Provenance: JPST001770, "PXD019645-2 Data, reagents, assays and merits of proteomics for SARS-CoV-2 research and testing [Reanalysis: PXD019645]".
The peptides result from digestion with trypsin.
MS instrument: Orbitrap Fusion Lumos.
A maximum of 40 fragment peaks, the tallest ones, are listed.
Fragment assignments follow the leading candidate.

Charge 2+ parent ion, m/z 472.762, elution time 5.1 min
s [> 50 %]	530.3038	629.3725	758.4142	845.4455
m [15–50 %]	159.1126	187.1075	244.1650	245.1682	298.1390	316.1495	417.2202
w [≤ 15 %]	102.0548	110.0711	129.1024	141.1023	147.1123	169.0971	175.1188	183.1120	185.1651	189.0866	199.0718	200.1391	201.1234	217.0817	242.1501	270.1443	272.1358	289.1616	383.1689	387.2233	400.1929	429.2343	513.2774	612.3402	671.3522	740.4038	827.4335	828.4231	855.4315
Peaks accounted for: 845.4455: y(7); 530.3038: y(4); 758.4142: y(6); 629.3725: y(5); 417.2202: y(3); 298.1390: b(3)-H2O; 159.1126: a(2); 316.1495: b(3); 187.1075: b(2); 217.0817: int SE; 175.1188: y(1); 169.0971: b(2)-H2O; 289.1616: y(2); 740.4038: y(6)-H2O; 102.0548: Imm-E; 827.4335: y(7)-H2O; 189.0866: int SE-CO; 400.1929: y(3)-NH3; 828.4231: y(7)-NH3; 199.0718: int SE-H2O; 513.2774: y(4)-NH3; 272.1358: y(2)-NH3; 242.1501: int LQ; 612.3402: y(5)-NH3; 429.2343: int SEVL
Top candidate: VSEVLQNR
Confidence: confident, 99%
PTMs: none
Formula: C39H69N13O14
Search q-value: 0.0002
Observed mass: 943.509 Da
Order not fixed by the main ion series: none